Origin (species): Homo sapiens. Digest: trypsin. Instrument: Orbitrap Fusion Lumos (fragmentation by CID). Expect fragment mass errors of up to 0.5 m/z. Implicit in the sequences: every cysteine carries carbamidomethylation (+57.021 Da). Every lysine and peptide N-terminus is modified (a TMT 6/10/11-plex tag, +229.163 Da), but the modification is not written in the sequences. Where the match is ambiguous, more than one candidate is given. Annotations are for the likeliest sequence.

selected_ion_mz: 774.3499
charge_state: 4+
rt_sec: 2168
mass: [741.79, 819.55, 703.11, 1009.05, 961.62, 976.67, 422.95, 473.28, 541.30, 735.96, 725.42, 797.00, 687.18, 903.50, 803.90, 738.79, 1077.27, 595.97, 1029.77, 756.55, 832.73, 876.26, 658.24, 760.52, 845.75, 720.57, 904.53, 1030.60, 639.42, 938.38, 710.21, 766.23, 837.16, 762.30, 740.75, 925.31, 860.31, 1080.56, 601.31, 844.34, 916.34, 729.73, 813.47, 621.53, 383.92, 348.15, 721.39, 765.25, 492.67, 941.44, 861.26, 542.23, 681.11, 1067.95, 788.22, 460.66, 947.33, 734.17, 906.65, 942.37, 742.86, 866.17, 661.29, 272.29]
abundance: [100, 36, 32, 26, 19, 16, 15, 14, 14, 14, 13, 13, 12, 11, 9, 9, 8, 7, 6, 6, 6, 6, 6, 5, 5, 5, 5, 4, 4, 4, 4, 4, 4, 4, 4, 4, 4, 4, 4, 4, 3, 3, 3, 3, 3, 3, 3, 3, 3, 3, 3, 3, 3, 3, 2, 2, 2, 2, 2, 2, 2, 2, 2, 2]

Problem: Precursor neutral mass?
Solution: 3093.370 Da [(m/z − 1.00728) × 4].

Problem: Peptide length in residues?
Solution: Its length is 27 residues.

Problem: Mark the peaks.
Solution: y7(2+) (422.95), b4-98 (541.30), b4-98 iso1 (542.23), b11-98(2+) (595.97), y5 (601.31), y18(3+) (687.18), y12(2+) (703.11), b13-18(2+) (735.96), y13(2+) (760.52), b15-98(2+) (797.00), y14(2+) (803.90), y23(3+) (819.55), y7 (844.34), y17(2+) (961.62), b20-98(2+) (1077.27), y19(2+) (1080.56)

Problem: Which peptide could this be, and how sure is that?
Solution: GNAS[Phospho]PGAATHDSLSDYGPQDSRPTPMR (very strong, 99%)

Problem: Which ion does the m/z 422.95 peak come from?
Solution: At m/z 422.95 the ion is y7(2+), which denotes the last 7 residues (SRPTPMR), charge 2+.